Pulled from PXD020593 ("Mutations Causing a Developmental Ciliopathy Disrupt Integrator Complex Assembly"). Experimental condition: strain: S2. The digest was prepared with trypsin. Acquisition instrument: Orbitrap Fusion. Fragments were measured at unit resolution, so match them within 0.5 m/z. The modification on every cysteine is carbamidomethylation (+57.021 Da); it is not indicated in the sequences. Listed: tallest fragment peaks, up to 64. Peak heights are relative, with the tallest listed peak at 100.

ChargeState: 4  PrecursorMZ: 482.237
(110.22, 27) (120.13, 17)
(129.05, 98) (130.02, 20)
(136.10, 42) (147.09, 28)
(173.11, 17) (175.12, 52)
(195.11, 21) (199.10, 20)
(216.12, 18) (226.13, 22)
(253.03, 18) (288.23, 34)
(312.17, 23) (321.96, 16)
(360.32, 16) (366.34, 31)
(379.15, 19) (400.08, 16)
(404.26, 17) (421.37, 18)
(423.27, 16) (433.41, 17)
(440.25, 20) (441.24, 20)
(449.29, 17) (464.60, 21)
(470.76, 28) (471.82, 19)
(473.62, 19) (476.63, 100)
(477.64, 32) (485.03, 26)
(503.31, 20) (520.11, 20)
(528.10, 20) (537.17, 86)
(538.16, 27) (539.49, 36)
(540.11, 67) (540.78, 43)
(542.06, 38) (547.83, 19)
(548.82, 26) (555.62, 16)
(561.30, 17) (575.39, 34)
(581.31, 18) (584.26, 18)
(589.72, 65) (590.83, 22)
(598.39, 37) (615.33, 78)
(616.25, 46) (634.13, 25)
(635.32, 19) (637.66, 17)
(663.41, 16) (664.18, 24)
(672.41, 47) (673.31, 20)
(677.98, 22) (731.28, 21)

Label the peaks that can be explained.
175.12 is y1; 312.17 is y2; 440.25 is y3; 537.17 is y4; 634.13 is y5; 542.06 is y9(2+); 216.12 is b2; 548.82 is b9(2+); 598.39 is y10(2+) or b10(2+); 731.28 is y6 or b6; 136.10 is imm(Y); 538.16 is y4 13C

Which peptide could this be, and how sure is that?
1. QSHYNTIHDVPPPQHR (90%)

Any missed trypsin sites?
The peptide contains none.

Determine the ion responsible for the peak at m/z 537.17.
The peak at m/z 537.17 is the ion y4, which here means the last 4 residues (PQHR), charge 1+.